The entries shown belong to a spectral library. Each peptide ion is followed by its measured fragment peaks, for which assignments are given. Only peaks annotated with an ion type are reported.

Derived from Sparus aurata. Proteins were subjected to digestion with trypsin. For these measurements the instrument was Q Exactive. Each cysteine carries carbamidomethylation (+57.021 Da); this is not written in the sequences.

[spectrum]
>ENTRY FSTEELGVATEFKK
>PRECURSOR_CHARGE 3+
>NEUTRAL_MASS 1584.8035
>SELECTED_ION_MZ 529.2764
120.08, 1000 (F immonium)
129.10, 558 (y1-H2O)
130.09, 179 (y1-NH3)
147.11, 299 (y1)
207.11, 153 (a2)
228.13, 41 (internal GVA)
235.11, 78 (b2)
275.21, 45 (y2)
302.13, 32 (internal ATE)
360.14, 66 (internal TEE)
422.27, 67 (y3)
551.32, 43 (y4)
652.36, 66 (y5)
723.40, 170 (y6)
822.47, 35 (y7)
879.49, 163 (y8)
992.57, 44 (y9)
1121.61, 35 (y10)
Probability: 0.99